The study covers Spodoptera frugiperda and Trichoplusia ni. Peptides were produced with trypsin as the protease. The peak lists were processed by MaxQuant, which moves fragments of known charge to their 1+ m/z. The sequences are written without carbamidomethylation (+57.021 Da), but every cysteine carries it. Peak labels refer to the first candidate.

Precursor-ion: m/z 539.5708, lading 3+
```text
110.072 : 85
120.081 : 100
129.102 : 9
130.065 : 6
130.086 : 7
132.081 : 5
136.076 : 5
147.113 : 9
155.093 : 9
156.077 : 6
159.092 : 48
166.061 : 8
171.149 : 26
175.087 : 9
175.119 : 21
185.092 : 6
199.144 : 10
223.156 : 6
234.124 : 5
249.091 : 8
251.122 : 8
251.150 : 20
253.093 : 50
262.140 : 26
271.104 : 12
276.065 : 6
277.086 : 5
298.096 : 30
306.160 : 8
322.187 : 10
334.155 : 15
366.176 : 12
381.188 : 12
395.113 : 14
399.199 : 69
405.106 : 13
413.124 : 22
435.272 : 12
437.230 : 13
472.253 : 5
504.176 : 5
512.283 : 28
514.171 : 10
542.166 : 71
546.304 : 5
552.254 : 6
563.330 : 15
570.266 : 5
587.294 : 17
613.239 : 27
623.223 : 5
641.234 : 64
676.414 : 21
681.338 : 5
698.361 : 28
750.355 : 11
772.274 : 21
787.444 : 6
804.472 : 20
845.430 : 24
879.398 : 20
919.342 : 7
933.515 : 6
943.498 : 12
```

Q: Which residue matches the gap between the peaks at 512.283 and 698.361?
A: Observed difference: 186.078. Matching residue: tryptophan (W). Residue mass: 186.079.

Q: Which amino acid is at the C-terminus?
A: Lysine, written K.

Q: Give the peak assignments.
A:
147.11  y_1 +K
262.14  y_2 +D
399.20  y_3 +H
512.28  y_4 +I
698.36  y_5 +W
845.43  y_6 +F
298.10  b_2 +HC
413.12  b_3 +D
542.17  b_4 +E
641.23  b_5 +V
772.27  b_6 +M
919.34  b_7 +F
129.10  y_1-18
130.09  y_1-17
381.19  y_3-18
681.34  y_5-17
395.11  b_3-18
623.22  b_5-18
514.17  a_4
613.24  a_5
223.16  internal-IH-28
251.15  internal-IH
253.09  internal-HD
276.07  internal-CD
306.16  internal-FW-28
334.16  internal-FW
366.18  internal-IHD
405.11  internal-CDE
437.23  internal-WIH
504.18  internal-CDEV
552.25  internal-WIHD
110.07  imm(H)
120.08  imm(F)
159.09  imm(W)

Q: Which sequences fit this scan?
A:
1. HCDEVMFWIHDK (prob. 0.99)

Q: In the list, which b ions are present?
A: b2, b3, b4, b5, b6 and b7.